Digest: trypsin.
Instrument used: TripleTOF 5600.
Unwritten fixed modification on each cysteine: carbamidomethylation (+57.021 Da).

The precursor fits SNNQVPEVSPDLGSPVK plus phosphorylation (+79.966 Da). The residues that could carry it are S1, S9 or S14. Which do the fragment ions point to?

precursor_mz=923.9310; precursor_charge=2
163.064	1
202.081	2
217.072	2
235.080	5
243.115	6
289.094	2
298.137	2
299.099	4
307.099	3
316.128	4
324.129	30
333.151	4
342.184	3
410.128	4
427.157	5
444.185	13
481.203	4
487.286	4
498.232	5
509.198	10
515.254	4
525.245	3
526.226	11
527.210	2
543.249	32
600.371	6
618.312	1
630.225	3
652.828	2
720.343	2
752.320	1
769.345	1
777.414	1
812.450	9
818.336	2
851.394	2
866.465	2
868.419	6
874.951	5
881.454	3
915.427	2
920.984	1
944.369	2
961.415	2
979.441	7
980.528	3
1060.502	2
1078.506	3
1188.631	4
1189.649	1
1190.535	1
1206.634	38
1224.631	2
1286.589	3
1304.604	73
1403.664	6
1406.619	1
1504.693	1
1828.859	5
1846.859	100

S9 accounts for y5 at 487.286, y6 at 600.371 and y8 at 812.450, which S14 cannot do. For b4 at 444.185, b5 at 543.249 and y12 at 1304.604, S9 gives a match and placement on S1 gives none. S9 is the site: SNNQVPEVS[+79.9663]PDLGSPVK.

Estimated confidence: very high
Assignments: b2 at 202.081, b3-NH3 at 299.099, b3 at 316.128, b4-NH3 at 427.157, b4 at 444.185, y5 at 487.286, a5 at 515.254, b5-H2O at 525.245, b5-NH3 at 526.226, b5 at 543.249, y6 at 600.371, b7-NH3 at 752.320, b7 at 769.345, y8 at 812.450, b8-NH3 at 851.394, b8 at 868.419, prec-H3PO4(2+) at 874.951, prec-NH3(2+) at 915.427, y9 at 979.441, y10-H3PO4 at 980.528, y10-H2O at 1060.502, y10 at 1078.506, y11-NH3 at 1190.535, y12-H3PO4 at 1206.634, y12-H2O at 1286.589, y12 at 1304.604, y13 at 1403.664, prec at 1846.859